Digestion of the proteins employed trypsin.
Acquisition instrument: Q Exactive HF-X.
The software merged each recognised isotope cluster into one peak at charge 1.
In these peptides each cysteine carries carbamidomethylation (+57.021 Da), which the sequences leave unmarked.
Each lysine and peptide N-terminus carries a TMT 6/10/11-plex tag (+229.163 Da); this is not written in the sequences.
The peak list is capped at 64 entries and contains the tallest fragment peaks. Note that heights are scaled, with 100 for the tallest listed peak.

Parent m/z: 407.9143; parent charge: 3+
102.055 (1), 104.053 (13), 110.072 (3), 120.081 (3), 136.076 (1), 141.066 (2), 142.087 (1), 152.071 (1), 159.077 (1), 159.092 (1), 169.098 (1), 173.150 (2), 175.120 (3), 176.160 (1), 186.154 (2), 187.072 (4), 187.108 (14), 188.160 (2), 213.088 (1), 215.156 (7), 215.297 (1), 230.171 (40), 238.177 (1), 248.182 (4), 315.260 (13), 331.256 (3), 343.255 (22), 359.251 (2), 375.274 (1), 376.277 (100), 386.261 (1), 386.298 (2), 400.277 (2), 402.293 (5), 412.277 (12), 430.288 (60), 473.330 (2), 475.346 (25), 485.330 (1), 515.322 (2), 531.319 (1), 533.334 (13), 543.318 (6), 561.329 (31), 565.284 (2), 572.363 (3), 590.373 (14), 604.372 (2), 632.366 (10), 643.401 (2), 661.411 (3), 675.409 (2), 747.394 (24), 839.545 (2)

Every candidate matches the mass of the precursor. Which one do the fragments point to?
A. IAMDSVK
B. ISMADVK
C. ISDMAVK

B, peptide ISMADVK. Matched b and y fragment ions: 5 for A, 10 for B and 6 for C.

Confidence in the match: 99%
Fragment annotation: y(1) 376.28, y(2) 475.35, y(2)++ 238.18, y(3) 590.37, y(4) 661.41, b(1) 343.26, b(2) 430.29, b(3) 561.33, b(4) 632.37, b(5) 747.39, y(1)-NH3 359.25, y(3)-H2O 572.36, y(4)-H2O 643.40, b(2)-H2O 412.28, b(3)-H2O 543.32, a(1) 315.26, a(2) 402.29, a(3) 533.33, a(4) 604.37, internal AD-CO 159.08, internal AD 187.07, immonium M 104.05, cleaved tag 230.17